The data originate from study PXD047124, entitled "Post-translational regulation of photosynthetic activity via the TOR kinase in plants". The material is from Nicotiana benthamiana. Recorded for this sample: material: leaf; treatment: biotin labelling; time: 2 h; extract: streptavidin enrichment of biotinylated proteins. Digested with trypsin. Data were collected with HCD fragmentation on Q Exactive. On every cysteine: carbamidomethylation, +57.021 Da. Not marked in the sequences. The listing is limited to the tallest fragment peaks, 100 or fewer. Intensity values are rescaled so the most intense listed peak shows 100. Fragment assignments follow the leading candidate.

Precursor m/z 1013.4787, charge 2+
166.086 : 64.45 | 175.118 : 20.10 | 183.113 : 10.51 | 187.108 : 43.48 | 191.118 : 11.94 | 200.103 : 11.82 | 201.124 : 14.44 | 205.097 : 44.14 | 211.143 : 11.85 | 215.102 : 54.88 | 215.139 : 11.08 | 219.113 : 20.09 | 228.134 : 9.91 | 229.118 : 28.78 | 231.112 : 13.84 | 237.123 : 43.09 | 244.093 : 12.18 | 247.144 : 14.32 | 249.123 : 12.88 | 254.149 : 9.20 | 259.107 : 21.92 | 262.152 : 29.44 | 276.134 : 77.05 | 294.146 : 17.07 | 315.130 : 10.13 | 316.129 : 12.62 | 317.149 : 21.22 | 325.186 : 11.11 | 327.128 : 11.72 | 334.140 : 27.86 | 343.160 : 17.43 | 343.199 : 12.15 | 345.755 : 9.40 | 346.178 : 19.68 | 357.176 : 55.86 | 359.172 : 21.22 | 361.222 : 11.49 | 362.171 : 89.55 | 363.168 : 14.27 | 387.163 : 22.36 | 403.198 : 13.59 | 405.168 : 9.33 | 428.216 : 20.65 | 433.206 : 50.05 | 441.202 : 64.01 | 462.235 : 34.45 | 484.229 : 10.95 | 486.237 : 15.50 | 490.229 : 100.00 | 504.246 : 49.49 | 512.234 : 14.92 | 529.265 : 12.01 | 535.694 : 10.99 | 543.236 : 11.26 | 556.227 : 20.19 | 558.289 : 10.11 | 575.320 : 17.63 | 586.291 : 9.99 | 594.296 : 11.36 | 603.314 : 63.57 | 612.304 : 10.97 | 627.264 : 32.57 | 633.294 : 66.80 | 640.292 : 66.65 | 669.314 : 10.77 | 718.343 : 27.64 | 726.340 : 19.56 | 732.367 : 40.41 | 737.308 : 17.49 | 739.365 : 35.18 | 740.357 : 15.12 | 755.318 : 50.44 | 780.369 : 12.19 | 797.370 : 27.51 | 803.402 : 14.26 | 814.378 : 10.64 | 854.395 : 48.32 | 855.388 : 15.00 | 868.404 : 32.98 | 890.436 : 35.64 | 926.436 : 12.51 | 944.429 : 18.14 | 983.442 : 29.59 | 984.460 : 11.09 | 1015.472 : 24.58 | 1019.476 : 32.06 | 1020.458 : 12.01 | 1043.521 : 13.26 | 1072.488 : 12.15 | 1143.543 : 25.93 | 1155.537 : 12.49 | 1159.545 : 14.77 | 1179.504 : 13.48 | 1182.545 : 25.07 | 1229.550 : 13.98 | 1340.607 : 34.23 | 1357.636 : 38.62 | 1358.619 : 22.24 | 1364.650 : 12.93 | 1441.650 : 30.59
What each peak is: 166.086 [y1 +F], 237.123 [y2 +A], 294.146 [y3 +G], 669.314 [y6 +VEF], 797.370 [y7 +Q], 868.404 [y8 +A], 983.442 [y9 +D], 215.102 [b2 +DV], 362.171 [b3 +F], 433.206 [b4 +A], 490.229 [b5 +G], 603.314 [b6 +I], 718.343 [b7 +D], 1043.521 [b10 +PDL], 1229.550 [b12 +DA], 1357.636 [b13 +Q], 219.113 [y2-H2O], 276.134 [y3-H2O], 780.369 [y7-NH3], 1340.607 [b13-NH3], 187.108 [a2], 462.235 [a5], 575.320 [a6], 315.130 [DAQ internal], 316.129 [EFG-H2O internal], 334.140 [EFG internal], 357.176 [QVE internal], 428.216 [LDAQ internal], 504.246 [QVEF internal], 512.234 [PDLDA internal], 640.292 [PDLDAQ internal]
Shortlist:
1) DVFAGIDPDLDAQVEFGAF, probability 99%
Mods: none
Chemical formula: C93H132N20O31
Error: +3.0 ppm
Bond coverage: 13 of 18
Protein match: Photosystem II CP47 reaction center protein (psbB, Q3C1K3)
Order not shown by the fragments: D1-V2, P8-L10, V14-F16